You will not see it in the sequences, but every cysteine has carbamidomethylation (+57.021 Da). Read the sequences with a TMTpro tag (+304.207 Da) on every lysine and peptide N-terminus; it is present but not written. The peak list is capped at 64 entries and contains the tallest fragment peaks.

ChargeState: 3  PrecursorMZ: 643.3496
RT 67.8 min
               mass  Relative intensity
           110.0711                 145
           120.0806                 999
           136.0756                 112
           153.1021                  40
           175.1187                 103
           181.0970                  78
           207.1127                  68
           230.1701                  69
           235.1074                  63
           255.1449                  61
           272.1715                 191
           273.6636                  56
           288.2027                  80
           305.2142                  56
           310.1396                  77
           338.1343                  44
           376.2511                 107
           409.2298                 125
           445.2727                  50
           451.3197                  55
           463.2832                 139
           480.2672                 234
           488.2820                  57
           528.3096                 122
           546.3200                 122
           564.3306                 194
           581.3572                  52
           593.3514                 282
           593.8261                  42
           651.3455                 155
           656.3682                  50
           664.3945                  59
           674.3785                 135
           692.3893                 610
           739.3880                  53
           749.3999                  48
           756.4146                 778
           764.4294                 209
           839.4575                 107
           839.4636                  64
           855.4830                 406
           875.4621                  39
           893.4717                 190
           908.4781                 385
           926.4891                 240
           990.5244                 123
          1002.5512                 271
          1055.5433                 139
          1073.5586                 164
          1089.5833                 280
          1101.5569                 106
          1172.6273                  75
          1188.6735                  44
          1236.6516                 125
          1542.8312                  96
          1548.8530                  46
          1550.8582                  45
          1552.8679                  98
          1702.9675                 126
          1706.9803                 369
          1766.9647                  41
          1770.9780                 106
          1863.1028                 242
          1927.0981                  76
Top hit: ASTQFSFVYLAHPR
Assignment confidence: 0.99
PTMs: only the fixed ones
Explained intensity: 69%
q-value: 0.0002
Neutral mass: 1927.027 Da
Residues whose order the peaks leave open: none
Peaks accounted for: 175.1187 [y1+] | 272.1715 [y2+] | 409.2298 [y3+] | 480.2672 [y4+] | 593.3514 [y5+] | 756.4146 [y6+] | 855.4830 [y7+] | 1002.5512 [y8+] | 1089.5833 [y9+] | 1236.6516 [y10+] | 376.2511 [b1+] | 463.2832 [b2+] | 564.3306 [b3+] | 692.3893 [b4+] | 839.4575 [b5+] | 926.4891 [b6+] | 1073.5586 [b7+] | 1172.6273 [b8+] | 255.1449 [y2-NH3+] | 739.3880 [y6-NH3+] | 445.2727 [b2-H2O+] | 546.3200 [b3-H2O+] | 674.3785 [b4-H2O+] | 908.4781 [b6-H2O+] | 1055.5433 [b7-H2O+] | 664.3945 [a4+] | 207.1127 [int(FS-CO)] | 235.1074 [int(FS)] | 110.0711 [imm(H)] | 120.0806 [imm(F)] | 136.0756 [imm(Y)] | 305.2142 [cleaved tag]

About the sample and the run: Sample species: Rattus norvegicus. Conditions of this sample: material: hippocampus; time: young adult (8 weeks old at start); tmt mix: ethanol gavage and water gavage rats; fraction: 16. Enzyme used for proteolysis: trypsin. For these measurements the instrument was Q Exactive HF.